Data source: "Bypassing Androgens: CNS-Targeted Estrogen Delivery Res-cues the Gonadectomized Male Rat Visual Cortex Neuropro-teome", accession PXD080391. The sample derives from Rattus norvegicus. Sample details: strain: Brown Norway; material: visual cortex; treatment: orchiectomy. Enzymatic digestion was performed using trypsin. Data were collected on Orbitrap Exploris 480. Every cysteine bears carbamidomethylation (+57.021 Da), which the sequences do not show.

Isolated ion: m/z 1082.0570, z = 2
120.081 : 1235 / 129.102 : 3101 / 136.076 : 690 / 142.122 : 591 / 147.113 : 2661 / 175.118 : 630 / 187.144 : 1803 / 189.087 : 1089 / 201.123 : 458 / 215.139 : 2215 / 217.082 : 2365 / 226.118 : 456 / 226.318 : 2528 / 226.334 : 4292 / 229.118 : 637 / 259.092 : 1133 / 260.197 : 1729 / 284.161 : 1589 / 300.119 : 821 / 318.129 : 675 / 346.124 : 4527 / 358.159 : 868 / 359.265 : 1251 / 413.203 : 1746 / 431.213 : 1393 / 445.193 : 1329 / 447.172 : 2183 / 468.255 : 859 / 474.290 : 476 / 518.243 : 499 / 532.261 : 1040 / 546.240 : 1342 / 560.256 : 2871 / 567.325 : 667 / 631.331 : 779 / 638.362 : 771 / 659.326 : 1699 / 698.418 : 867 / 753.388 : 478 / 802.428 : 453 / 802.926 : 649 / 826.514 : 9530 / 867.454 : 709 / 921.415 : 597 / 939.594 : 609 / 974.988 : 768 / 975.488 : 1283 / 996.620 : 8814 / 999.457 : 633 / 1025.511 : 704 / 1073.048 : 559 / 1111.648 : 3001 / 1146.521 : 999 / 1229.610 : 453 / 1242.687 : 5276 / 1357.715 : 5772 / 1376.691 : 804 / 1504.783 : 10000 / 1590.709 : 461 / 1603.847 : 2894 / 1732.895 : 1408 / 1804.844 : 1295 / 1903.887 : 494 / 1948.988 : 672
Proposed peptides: {"LTSEEVFDMDGIPRVDVLK": "almost certain, 99%"}
Chemical formula: C95H155N23O32S; Theoretical neutral mass: 2162.0929 Da; Mass error: +3.0 ppm; Cleavages seen: 15 of 18; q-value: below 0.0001; From protein: Serine/threonine-protein phosphatase 2B catalytic subunit beta isoform (Ppp3cb, P20651); Position in protein: 38-56; Protein's organism: Rattus norvegicus; Neutral mass: 2162.099 Da; Residues the ladder does not order: S3-E4, P13-V15
Fragment assignments:
mz,ion
120.081,immonium F
129.102,y1-H2O
147.113,y1
187.144,a2
189.087,internal TS
201.123,internal EV-CO
215.139,b2
217.082,internal SE
229.118,internal EV
259.092,internal EE
260.197,y2
284.161,b3-H2O
300.119,internal TSE-H2O
318.129,internal TSE
346.124,internal SEE
358.159,internal EEV
359.265,y3
413.203,b4-H2O
431.213,b4
445.193,internal SEEV
447.172,internal TSEE
468.255,internal PRVD
474.290,y4
532.261,a5
560.256,b5
567.325,internal PRVDV
631.331,a6
659.326,b6
802.428,y14^2
802.926,y14^2 iso1
826.514,y7
921.415,b8
939.594,y8
974.988,y17^2
975.488,y17^2 iso1
996.620,y9
1025.511,y18^2
1073.048,prec-H2O^2
1111.648,y10
1242.687,y11
1357.715,y12
1504.783,y13
1603.847,y14
1732.895,y15
1804.844,b16